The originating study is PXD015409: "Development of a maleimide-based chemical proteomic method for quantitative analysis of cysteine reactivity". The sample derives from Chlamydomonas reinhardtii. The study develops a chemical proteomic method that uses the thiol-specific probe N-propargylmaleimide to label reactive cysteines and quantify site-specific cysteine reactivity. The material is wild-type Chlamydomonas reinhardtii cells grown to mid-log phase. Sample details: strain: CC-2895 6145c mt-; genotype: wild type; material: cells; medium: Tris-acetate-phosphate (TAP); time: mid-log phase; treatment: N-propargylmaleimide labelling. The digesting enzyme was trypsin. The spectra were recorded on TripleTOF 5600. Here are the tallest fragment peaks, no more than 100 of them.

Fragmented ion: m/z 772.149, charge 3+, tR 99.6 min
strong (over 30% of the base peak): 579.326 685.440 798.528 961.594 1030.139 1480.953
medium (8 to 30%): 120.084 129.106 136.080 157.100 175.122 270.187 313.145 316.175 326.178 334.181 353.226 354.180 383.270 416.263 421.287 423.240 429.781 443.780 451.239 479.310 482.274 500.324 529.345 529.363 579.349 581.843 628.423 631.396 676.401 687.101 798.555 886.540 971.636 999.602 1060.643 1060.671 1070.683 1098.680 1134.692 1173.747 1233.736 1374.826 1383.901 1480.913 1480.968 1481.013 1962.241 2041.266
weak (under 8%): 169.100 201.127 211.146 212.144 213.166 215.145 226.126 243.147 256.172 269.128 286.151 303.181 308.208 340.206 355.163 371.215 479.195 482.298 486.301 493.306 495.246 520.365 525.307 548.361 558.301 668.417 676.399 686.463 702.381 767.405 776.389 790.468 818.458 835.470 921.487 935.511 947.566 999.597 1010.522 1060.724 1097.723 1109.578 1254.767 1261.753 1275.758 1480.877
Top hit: GVVPPAGQKPPILVYLGVLLQR
Conf.: 99%
PTMs: none; Calculated monoisotopic mass: 2313.3937 Da; Explained intensity: 45%; Protein: Clathrin heavy chain (CHLRE_02g101400v5, A0A2K3E2B8)
Assignments: 175.122 y1 | 303.181 y2 | 416.263 y3 | 529.345 y4 | 628.423 y5 | 685.440 y6 | 798.528 y7 | 961.594 y8 | 1060.643 y9 | 1173.747 y10 | 1383.901 y12 | 1480.913 y13 | 1962.241 y18 | 1030.139 y19(2+) | 157.100 b2 | 256.172 b3 | 353.226 b4 | 1254.767 b13 | 286.151 y2-NH3 | 668.417 y6-NH3 | 129.106 a2 | 334.181 int. YLG | 354.180 int. PAGQ | 383.270 int. LGVL | 421.287 int. PPIL | 482.274 int. PAGQK | 579.326 int. PPAGQK | 136.080 immonium Y